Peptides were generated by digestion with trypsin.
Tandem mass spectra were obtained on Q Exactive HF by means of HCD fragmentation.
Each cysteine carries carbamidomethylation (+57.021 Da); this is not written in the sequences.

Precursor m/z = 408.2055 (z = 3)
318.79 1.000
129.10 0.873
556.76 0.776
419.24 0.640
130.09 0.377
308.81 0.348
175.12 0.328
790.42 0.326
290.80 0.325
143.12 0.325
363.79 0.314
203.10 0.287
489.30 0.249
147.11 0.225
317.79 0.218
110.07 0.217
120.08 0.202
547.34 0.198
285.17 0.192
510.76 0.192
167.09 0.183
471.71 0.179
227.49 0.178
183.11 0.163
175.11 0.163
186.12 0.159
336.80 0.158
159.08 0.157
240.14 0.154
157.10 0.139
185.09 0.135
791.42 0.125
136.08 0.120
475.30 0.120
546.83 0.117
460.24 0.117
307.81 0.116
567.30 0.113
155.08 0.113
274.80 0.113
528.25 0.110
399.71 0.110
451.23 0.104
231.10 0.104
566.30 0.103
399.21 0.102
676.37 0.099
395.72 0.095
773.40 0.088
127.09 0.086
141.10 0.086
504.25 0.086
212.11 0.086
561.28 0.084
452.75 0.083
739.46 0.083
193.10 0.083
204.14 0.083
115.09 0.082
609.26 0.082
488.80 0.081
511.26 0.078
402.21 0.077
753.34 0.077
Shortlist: {"TTTETQGSKNR": "likely, 80%"}
Observed mass: 1221.595 Da
Matched peaks:
ion	m/z
a2	175.11
y1	175.12
b2-H2O	185.09
b2	203.10
y7++	395.72
y8-H2O++	451.23
y8++	460.24
y9++	510.76
y10++	561.28
y7-NH3	773.40
y7	790.42